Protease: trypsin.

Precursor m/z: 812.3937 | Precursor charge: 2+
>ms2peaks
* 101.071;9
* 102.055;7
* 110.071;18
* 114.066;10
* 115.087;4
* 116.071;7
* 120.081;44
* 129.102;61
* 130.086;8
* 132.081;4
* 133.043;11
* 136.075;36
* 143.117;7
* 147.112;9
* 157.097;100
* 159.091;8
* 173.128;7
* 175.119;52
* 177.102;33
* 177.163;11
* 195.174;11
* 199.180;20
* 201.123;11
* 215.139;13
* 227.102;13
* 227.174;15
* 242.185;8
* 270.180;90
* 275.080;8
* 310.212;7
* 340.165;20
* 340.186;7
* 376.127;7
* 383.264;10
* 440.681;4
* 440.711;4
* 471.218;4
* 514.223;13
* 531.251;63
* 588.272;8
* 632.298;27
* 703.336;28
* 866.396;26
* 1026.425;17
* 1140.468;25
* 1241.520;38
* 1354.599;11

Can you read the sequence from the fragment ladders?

A neutral mass of 1622.773 Da follows from the precursor at m/z 812.3937 with charge 2+.

y series, C-terminal end first, starting from the mass of water plus a proton (19.018):
y1 175.119: +156.101 = R
y ion 531.251: +356.132 = a gap of unknown composition
y ion 632.298: +101.047 = T
y ion 703.336: +71.038 = A
y ion 866.396: +163.060 = Y
y ion 1026.425: +160.029 = C(+57.02)
y ion 1140.468: +114.043 = N
y ion 1241.520: +101.052 = T
y ion 1354.599: +113.079 = L/I
From: last y ion; to: whole peptide (MH+); difference: 269.18 = a gap that may be L/I + R (this step gives no order)

b ions read from the N-terminal end; the starting point is a proton (1.007):
b ion 157.097: +156.090 = a gap that may be R, or G + V (this step gives no order)
b ion 270.180: +113.083 = L/I
b ion 383.264: +113.084 = L/I

These steps get as far as [156.090]LLTNC[+57.0215]YAT[356.132]R, leaving the gaps open. Mass does not tell L from I, so L stands for either.

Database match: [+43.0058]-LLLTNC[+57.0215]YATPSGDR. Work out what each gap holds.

156.090 = [+43.0058]-L (calculated 156.090)
356.132 = PSGD (calculated 356.133)
The peptide's calculated mass is 1622.772 Da.

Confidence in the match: very likely
Fragment matches: 129.102 -> a_1, 133.043 -> C(cam) immonium, 136.075 -> Y immonium, 157.097 -> b_1, 175.119 -> y_1, 199.180 -> LL-CO internal, 215.139 -> LT internal, 227.174 -> LL internal, 242.185 -> a_2, 270.180 -> b_2, 275.080 -> NC[+57.0215] internal, 376.127 -> TNC[+57.0215] internal, 383.264 -> b_3, 514.223 -> y_5-NH3, 531.251 -> y_5, 632.298 -> y_6, 703.336 -> y_7, 866.396 -> y_8, 1026.425 -> y_9, 1140.468 -> y_10, 1241.520 -> y_11, 1354.599 -> y_12